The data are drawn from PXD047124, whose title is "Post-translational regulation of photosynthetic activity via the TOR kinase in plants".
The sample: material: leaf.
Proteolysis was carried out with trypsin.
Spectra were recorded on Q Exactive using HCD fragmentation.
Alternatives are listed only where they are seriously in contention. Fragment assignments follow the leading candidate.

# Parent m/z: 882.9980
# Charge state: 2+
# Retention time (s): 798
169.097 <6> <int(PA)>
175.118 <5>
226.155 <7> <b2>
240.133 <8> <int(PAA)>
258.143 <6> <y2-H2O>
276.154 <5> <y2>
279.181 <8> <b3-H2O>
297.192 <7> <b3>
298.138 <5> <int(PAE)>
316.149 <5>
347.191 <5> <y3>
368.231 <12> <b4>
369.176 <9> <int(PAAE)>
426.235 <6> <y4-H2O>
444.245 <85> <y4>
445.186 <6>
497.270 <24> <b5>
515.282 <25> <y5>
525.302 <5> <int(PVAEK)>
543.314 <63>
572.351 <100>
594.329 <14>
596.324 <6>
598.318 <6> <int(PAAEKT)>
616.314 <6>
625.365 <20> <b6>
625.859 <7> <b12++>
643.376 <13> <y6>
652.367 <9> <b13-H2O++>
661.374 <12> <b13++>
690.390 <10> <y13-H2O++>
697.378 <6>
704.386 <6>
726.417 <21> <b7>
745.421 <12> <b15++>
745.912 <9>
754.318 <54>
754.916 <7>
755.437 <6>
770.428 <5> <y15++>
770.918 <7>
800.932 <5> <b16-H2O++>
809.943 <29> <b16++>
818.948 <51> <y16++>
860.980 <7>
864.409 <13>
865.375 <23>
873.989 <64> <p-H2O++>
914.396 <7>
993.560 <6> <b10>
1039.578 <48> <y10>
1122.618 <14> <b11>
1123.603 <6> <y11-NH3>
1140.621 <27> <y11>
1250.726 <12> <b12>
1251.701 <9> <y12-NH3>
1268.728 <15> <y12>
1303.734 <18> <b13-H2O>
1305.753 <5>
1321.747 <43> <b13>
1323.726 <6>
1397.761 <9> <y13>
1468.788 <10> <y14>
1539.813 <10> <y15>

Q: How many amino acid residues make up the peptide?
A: 17 residues long.

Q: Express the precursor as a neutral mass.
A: Take the m/z, subtract 1.00728, multiply what remains by 2, and you get 1763.981 Da.

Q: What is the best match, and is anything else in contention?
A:
  KPAAEKTPVAEKAPAEK - confident

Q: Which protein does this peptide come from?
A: Histone H2B (LOC104224777, A0A1U7WKK1, Nicotiana sylvestris), residues 13 to 29.

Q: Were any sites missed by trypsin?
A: Missed after K6 and K12; count 2.

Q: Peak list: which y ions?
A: y2, y3, y4, y5, y6, y10, y11, y12, y13, y14, y15 and y16.